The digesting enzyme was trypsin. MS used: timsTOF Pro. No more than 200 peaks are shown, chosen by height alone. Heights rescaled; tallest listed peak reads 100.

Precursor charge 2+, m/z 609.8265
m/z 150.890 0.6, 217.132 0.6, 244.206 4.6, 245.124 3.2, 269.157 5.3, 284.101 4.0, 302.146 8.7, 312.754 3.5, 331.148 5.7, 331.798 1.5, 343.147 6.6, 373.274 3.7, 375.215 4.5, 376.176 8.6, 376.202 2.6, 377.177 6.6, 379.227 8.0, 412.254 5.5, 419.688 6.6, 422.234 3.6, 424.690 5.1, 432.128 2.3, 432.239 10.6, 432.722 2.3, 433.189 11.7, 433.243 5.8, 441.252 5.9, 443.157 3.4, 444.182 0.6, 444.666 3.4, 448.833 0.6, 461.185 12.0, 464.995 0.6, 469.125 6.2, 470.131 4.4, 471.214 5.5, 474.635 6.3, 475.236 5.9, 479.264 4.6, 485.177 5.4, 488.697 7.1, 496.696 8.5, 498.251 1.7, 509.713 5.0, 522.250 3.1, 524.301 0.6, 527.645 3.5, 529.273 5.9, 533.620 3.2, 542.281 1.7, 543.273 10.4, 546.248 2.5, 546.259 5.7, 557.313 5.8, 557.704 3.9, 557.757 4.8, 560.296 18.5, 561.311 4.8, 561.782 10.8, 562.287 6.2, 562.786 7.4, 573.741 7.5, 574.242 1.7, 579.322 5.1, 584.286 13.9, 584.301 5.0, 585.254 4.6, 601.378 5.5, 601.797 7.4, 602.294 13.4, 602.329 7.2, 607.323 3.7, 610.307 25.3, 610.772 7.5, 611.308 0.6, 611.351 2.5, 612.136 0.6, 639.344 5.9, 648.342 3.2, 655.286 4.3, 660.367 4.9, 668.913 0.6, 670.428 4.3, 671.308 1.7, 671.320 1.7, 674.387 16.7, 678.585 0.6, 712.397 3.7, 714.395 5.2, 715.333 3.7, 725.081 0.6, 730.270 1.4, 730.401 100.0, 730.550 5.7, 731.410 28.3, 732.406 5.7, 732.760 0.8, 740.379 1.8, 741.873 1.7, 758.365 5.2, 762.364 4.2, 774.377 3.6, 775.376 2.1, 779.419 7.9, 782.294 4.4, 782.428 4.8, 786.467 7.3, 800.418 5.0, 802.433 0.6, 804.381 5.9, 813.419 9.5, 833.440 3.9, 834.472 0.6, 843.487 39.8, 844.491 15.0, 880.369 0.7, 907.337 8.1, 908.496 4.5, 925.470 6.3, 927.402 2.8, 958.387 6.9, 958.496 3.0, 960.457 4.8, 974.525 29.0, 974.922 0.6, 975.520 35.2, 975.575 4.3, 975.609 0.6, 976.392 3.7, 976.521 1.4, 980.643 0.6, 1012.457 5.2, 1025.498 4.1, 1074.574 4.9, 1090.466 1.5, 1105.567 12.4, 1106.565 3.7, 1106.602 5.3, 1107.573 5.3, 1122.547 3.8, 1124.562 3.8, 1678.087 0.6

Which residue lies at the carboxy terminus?
K, that is, lysine.

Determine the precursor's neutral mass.
Evaluating 2 × (m/z − 1.00728) gives 1217.638 Da.

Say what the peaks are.
ion	m/z
y3 +DLK	375.215
y4 +G	432.239
y5 +Q	560.296
y7 +GI	730.401
y8 +L	843.487
y9 +M	974.525
y10 +M	1105.567
b3 +IMM	376.176
y5-H2O	542.281
y5-NH3	543.273
y7-H2O	712.397
a2	217.132
LGIQ internal	412.254
MMLG internal	433.189
y4 isotope	433.243
y7 isotope	731.410
y8 isotope	844.491
y10 isotope	1106.565

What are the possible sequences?
1. IMMLGIQGDLK - 0.99